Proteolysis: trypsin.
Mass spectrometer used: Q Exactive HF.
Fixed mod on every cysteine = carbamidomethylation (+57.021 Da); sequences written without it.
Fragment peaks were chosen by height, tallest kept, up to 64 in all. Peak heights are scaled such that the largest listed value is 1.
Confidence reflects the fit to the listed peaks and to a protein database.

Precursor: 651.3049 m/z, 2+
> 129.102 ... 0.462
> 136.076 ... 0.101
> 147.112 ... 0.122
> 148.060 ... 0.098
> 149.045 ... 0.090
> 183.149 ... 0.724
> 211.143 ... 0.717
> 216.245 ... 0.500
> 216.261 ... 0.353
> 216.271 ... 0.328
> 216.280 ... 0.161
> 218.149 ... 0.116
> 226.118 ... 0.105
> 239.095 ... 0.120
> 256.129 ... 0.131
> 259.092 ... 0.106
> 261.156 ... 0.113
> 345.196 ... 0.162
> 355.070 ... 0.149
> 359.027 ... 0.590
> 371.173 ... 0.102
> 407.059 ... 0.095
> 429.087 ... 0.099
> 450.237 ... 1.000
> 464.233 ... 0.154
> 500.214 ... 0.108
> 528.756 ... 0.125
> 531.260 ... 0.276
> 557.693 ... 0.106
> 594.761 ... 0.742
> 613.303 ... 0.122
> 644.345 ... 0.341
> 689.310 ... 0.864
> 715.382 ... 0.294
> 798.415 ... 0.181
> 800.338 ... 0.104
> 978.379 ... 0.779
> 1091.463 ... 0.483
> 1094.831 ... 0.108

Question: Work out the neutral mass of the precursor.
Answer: The value is 1300.595 Da, the product of (m/z − 1.00728) and 2.

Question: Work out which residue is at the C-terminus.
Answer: Lysine, written K.

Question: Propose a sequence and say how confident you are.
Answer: LPLCEPSDENK
How sure: 0.99

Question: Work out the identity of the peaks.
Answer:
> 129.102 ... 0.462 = y1-H2O
> 136.076 ... 0.101 = ?
> 147.112 ... 0.122 = y1
> 148.060 ... 0.098 = ?
> 149.045 ... 0.090 = ?
> 183.149 ... 0.724 = a2
> 211.143 ... 0.717 = b2
> 216.245 ... 0.500 = ?
> 216.261 ... 0.353 = ?
> 216.271 ... 0.328 = ?
> 216.280 ... 0.161 = ?
> 218.149 ... 0.116 = ?
> 226.118 ... 0.105 = ?
> 239.095 ... 0.120 = ?
> 256.129 ... 0.131 = ?
> 259.092 ... 0.106 = ?
> 261.156 ... 0.113 = y2
> 345.196 ... 0.162 = ?
> 355.070 ... 0.149 = ?
> 359.027 ... 0.590 = ?
> 371.173 ... 0.102 = PLC internal
> 407.059 ... 0.095 = ?
> 429.087 ... 0.099 = ?
> 450.237 ... 1.000 = ?
> 464.233 ... 0.154 = ?
> 500.214 ... 0.108 = PLCE internal
> 528.756 ... 0.125 = ?
> 531.260 ... 0.276 = ?
> 557.693 ... 0.106 = ?
> 594.761 ... 0.742 = y10 2+
> 613.303 ... 0.122 = b5
> 644.345 ... 0.341 = ?
> 689.310 ... 0.864 = y6
> 715.382 ... 0.294 = ?
> 798.415 ... 0.181 = ?
> 800.338 ... 0.104 = y7-H2O
> 978.379 ... 0.779 = y8
> 1091.463 ... 0.483 = y9
> 1094.831 ... 0.108 = ?

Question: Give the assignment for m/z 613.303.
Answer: The m/z 613.303 peak is b5, meaning the first 5 residues (LPLCE), charge 1+.